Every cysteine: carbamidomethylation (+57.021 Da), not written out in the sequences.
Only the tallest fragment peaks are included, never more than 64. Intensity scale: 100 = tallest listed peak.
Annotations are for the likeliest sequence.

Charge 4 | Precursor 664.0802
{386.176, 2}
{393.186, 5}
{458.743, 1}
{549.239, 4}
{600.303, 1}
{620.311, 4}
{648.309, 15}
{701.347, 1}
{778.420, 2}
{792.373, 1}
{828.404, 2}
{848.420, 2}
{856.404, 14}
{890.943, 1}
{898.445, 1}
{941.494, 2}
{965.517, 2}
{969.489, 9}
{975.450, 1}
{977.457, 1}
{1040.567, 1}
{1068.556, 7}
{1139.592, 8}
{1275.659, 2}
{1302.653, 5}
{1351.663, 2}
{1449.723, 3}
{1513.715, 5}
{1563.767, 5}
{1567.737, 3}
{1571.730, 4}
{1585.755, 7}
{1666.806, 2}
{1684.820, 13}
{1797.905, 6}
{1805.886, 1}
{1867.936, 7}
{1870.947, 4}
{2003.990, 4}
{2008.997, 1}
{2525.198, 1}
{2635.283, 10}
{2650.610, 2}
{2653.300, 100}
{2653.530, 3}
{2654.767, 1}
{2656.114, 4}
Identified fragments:
b3 386.176
b6++ 393.186
b4 549.239
y4 600.303
a5 620.311
b5 648.309
y5 701.347
a7 828.404
y6 848.420
b7 856.404
y14-NH3++ 890.943
a8 941.494
b8 969.489
y7 977.457
a9 1040.567
b9 1068.556
b10 1139.592
b11 1302.653
y10 1351.663
b12 1449.723
b13 1563.767
y12-H2O 1567.737
y12 1585.755
y13-H2O 1666.806
y13 1684.820
y14 1797.905
b15 1805.886
precursor 2653.300
Match: RNDYVHALVAYFNIEFTRCHK
Posterior probability: 0.99
Modified residues: only the fixed ones; Chemical formula: C120H177N35O32S; Theoretical neutral mass: 2652.3020 Da; Precursor error: -3.9 ppm; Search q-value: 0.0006; Taxon: Mus musculus; Order not fixed by the main ion series: R1-D3, R18-K21

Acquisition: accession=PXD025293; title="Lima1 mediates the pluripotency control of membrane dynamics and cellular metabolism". Origin (species): Mus musculus. Experimental condition: treatment: proximity-dependent biotinylation of Lima1 interactors; extract: anti-biotin antibody enrichment of biotinylated peptides. For digestion, trypsin was used. Instrument used: timsTOF Pro. Fragments with a clear isotope pattern were recalculated as singly charged ions.